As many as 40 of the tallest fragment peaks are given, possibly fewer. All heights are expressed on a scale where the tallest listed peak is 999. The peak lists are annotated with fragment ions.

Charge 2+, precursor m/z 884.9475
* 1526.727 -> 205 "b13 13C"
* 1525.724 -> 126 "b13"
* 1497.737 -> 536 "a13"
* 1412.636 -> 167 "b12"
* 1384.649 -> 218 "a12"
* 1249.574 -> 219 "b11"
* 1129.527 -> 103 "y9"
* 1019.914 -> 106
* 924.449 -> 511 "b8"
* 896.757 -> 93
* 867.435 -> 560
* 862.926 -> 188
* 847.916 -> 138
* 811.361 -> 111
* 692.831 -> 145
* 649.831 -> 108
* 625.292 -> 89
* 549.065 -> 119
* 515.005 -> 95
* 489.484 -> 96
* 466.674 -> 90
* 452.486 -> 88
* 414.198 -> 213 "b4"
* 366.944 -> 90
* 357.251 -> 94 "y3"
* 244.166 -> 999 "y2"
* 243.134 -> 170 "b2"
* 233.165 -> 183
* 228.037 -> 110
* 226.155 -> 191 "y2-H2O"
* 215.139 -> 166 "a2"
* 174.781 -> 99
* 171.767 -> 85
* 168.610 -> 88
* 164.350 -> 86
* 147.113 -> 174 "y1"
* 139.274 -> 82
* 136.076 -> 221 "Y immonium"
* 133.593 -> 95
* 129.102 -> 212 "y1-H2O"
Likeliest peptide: IEGNLIFDPNNYLPK and a sodium ion in place of a proton (+21.982 Da), position not fixed by the fragments
Reliability: high, 90%
Observed mass: 1767.880 Da

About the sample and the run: The sample was prepared from Homo sapiens. Experimental condition: strain: TC-71; material: extracellular vesicles from cell culture medium; health: Ewing sarcoma; medium: IMDM with 10% vesicle-depleted fetal bovine serum; time: 24 h conditioning; extract: RIPA lysate, tryptic digest. Cleaved with trypsin. The instrument in this experiment was Q Exactive.